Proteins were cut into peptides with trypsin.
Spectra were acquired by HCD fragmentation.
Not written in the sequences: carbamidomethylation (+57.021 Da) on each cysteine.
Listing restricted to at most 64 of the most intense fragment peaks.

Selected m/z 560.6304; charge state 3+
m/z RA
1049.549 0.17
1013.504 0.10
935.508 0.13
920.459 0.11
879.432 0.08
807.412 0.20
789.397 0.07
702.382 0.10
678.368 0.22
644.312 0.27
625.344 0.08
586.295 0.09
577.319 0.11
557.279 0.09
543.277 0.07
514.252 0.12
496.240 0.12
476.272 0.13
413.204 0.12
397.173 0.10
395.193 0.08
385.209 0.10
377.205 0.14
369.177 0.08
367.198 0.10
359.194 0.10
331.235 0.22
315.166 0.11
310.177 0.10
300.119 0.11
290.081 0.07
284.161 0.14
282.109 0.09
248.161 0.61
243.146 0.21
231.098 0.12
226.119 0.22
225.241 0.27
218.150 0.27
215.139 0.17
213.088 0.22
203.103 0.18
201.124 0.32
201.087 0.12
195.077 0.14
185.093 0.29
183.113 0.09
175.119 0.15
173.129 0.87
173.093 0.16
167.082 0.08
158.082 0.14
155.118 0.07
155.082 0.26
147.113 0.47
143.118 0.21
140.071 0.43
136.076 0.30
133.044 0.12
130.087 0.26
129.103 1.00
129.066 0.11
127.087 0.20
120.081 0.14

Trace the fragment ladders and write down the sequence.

The precursor at m/z 560.6304, charge 3+, has a neutral mass of 1678.869 Da.

Reading from the C-terminal end, the y series starts at water plus a proton (19.018):
y1 147.113: +128.095 = K
y2 248.161: +101.048 = T
y3 377.205: +129.044 = E
y4 476.272: +99.067 = V
y5 577.319: +101.047 = T
y6 678.368: +101.049 = T
y7 807.412: +129.044 = E
y8 935.508: +128.096 = K
y9 1049.549: +114.041 = N
Last y ion to MH+: 630.33 = an unread stretch

Partial sequence: [630.33 Da]NKETTVETK.

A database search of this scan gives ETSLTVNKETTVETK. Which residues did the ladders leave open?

ETSLTV accounts for the 630.33 gap (calc. 630.322).
The whole peptide comes to 1678.863 Da, against 1678.869 measured.

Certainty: secure, 99%
Fragment ions:
y1	147.113
y2	248.161
y3	377.205
y4	476.272
y5	577.319
y6	678.368
y7	807.412
y8	935.508
y9	1049.549
b2	231.098
y1-H2O	129.103
y1-NH3	130.087
y3-H2O	359.194
y7-H2O	789.397
b2-H2O	213.088
b3-H2O	300.119
b4-H2O	413.204
b5-H2O	514.252
b10-H2O^2	543.277
a2	203.103
TVN internal	315.166